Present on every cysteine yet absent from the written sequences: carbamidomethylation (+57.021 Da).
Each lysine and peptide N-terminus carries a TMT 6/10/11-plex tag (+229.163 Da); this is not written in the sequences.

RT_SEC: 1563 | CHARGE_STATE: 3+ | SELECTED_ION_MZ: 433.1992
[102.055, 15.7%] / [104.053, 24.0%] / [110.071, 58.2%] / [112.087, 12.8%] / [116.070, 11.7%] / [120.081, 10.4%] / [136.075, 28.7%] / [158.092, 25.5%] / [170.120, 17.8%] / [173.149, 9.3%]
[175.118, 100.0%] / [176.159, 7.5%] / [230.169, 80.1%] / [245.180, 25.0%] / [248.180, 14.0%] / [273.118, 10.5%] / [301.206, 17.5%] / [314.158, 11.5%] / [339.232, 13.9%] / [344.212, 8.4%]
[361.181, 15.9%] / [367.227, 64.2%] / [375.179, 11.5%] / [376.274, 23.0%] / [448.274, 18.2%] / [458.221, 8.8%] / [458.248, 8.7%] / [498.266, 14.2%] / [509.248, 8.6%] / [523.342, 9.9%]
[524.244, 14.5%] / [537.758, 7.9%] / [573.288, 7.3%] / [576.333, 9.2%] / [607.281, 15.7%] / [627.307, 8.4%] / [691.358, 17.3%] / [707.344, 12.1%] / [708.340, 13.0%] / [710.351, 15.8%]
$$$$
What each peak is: 175.118 y1; 361.181 y3; 524.244 y4; 367.227 b1; 498.266 b2; 627.307 b3; 314.158 b3²⁺; 158.092 y1-NH3; 273.118 y2-NH3; 607.281 y5-CH4SO; 710.351 b4-CH4SO; 339.232 a1; 102.055 imm. E; 104.053 imm. M; 110.071 imm. H; 112.087 imm. R-NH3; 136.075 imm. Y; 230.169 whole tag
Top candidate: HMEM[Oxidation]YADR
Confidence: high, 99%
Also possible: -
Modified residues: oxidation on M4
Elemental formula: C51[13C]4H85N14[15N]O17S2
Mass error: -2.8 ppm
Matched intensity: 66%
Cleavages seen: 6 of 7
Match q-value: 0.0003
Source protein: Acetyl-CoA carboxylase 1 (Acaca, Q5SWU9)
Species: Mus musculus
Observed mass: 1296.576 Da

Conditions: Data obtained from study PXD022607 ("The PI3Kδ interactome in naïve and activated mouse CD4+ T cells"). The sample under study is from Mus musculus. Sample details: material: CD4+ T cell blasts; extract: streptavidin affinity purification; mixed: p110δ-AviTag vs control pull-down, unstimulated vs TCR-stimulated. Digestion: trypsin. Instrument: Q Exactive Plus (fragmentation by HCD).